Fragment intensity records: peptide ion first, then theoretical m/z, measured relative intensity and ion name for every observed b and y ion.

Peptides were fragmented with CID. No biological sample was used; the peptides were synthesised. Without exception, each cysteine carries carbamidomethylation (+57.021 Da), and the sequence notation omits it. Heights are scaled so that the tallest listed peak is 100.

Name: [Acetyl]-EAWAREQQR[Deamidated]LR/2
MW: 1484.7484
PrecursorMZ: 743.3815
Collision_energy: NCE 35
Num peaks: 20
243.098 2 b2
288.203 10 y2
429.177 4 b3
445.288 2 y3
457.212 2 b7^2
493.778 2 y7^2
500.214 2 b4
529.297 2 y8^2
573.347 2 y4
599.784 2 b9^2
622.336 4 y9^2
656.315 6 b5
657.855 100 y10^2
701.405 20 y5
785.358 19 b6
830.448 5 y6
913.416 8 b7
1041.475 8 b8
1198.560 5 b9
1311.644 16 b10

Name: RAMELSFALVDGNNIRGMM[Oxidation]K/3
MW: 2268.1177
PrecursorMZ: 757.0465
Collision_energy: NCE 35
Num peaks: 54
228.146 1 b2
241.609 2 y4^2
244.618 2 b4^2
294.148 9 y2
319.659 1 y5^2
344.676 4 b6^2
359.186 2 b3
376.201 2 y6^2
418.210 12 b7^2
425.189 3 y3
433.223 4 y7^2
453.729 22 b8^2
482.210 16 y4
488.229 11 b4
490.244 2 y8^2
510.271 17 b9^2
518.755 100 y9^2
559.805 7 b10^2
576.268 14 y10^2
601.313 13 b5
617.318 5 b11^2
625.803 19 y11^2
638.311 13 y5
645.829 5 b12^2
682.345 10 y12^2
688.345 24 b6
702.851 7 b13^2
717.863 15 y13^2
751.395 17 y6
759.872 3 b14^2
791.397 8 y14^2
816.414 11 b15^2
835.413 37 b7
865.438 15 y7
891.456 17 y16^2
894.465 17 b16^2
906.450 85 b8
922.975 9 b17^2
955.977 6 y17^2
979.481 14 y8
988.496 76 b18^2
1019.534 68 b9
1021.497 13 y18^2
1036.503 43 y9
1057.016 7 y19^2
1062.013 42 b19^2
1118.603 18 b10
1151.530 52 y10
1233.630 63 b11
1250.598 14 y11
1290.651 4 b12
1363.682 5 y12
1404.694 1 b13
1518.737 2 b14

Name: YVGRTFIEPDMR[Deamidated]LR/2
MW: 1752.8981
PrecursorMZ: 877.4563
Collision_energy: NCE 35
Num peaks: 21
288.203 7 y2
476.262 5 b4
515.771 1 y8^2
576.329 46 y4
577.309 11 b5
639.829 1 y10^2
691.356 2 y5
724.378 1 b6
733.858 1 b12^2
746.390 4 y12^2
788.408 24 y6
790.401 1 b13^2
837.462 11 b7
917.451 3 y7
966.504 47 b8
1030.535 2 y8
1177.603 2 y9
1178.584 100 b10
1278.651 2 y10
1309.625 3 b11
1579.794 3 b13

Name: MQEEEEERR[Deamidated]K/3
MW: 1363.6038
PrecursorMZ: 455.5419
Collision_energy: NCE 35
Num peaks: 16
147.113 10 y1
230.653 1 y3^2
260.106 21 b2
295.174 9 y4^2
359.696 8 y5^2
389.149 5 b3
424.217 9 y6^2
488.738 10 y7^2
518.192 2 b4
531.214 9 b8^2
553.260 100 y8^2
589.342 5 y4
609.756 25 b9^2
617.289 91 y9^2
647.234 2 b5
776.277 2 b6

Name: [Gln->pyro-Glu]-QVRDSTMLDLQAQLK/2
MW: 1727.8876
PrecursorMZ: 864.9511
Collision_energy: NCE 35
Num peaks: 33
260.197 4 y2
367.209 2 b3
388.255 3 y3
459.293 12 y4
464.777 1 y8^2
482.236 10 b4
515.237 2 b9^2
569.268 5 b5
571.779 7 b10^2
587.351 7 y5
635.808 4 b11^2
670.315 6 b6
671.327 30 b12^2
681.850 1 y12^2
700.435 55 y6
735.356 1 b13^2
759.901 2 y13^2
791.898 17 b14^2
801.356 27 b7
809.435 4 y14^2
815.462 20 y7
914.440 27 b8
928.546 5 y8
1029.467 100 b9
1059.587 3 y9
1142.551 23 b10
1160.634 5 y10
1247.666 11 y11
1270.610 24 b11
1341.647 23 b12
1362.693 3 y12
1469.705 30 b13
1582.789 11 b14

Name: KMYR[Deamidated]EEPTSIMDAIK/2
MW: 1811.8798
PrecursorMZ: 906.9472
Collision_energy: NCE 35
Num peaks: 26
331.234 8 y3
423.206 3 b3
446.261 4 y4
562.258 1 b9^2
577.301 8 y5
690.385 4 y6
695.848 1 y12^2
709.334 2 b5
741.834 4 b12^2
777.417 13 y7
833.894 2 b14^2
838.376 10 b6
842.900 2 y14^2
878.465 6 y8
975.518 60 y9
1036.477 3 b8
1104.561 31 y10
1123.509 2 b9
1233.603 100 y11
1236.593 7 b10
1367.633 3 b11
1390.688 4 y12
1482.660 8 b12
1553.697 7 b13
1666.781 4 b14
1684.792 2 y14

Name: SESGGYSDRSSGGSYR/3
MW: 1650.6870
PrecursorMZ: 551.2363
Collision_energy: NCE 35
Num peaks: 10
217.082 8 b2
304.114 1 b3
435.215 1 y8^2
492.728 1 y9^2
536.244 6 y10^2
539.257 15 y5
617.776 5 y11^2
646.287 6 y12^2
674.797 12 y13^2
718.313 100 y14^2